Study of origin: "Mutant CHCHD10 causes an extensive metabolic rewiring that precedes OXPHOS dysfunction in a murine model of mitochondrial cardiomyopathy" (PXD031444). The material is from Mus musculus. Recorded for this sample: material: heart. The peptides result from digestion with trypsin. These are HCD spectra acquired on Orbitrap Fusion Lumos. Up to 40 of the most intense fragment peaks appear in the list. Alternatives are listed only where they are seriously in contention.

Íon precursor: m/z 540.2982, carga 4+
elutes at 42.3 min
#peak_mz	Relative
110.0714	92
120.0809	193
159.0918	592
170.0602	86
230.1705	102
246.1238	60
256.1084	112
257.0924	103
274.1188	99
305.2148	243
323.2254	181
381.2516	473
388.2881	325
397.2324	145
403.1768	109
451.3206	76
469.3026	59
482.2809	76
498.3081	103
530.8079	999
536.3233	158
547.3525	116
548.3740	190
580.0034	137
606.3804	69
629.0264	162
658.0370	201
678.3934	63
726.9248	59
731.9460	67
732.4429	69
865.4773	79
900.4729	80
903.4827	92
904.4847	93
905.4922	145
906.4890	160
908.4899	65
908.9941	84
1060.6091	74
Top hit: WSFMNK(tmtpro)PSDGRPK(tmtpro)
Chance of being right: 99%
Mods: a TMTpro tag on K6 and a TMTpro tag on K13
Chemical formula: C85[13C]14H154N22[15N]4O25S
Monoisotopic mass: 2157.1650 Da
Precursor error: -0.6 ppm
Bonds covered: 10 of 12
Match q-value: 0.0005
Protein: NADH dehydrogenase [ubiquinone] flavoprotein 1, mitochondrial (Ndufv1, Q91YT0)
Organism: Mus musculus
Order not fixed by the main ion series: S8-D9, G10-R11
What each peak is: 530.81 -> y7²⁺; 159.09 -> imm W; 381.25 -> y4²⁺; 305.21 -> whole tag; 658.04 -> y12³⁺; 120.08 -> imm F; 548.37 -> y2; 629.03 -> y11³⁺; 536.32 -> y9³⁺; 580.00 -> y10³⁺; 547.35 -> internal-NK(tmtpro); 256.11 -> b2-H2O; 403.18 -> b3-H2O; 498.31 -> y8³⁺; 274.12 -> b2; 451.32 -> y1; 482.28 -> y6²⁺; 1060.61 -> y7; 678.39 -> internal-MNK(tmtpro); 246.12 -> a2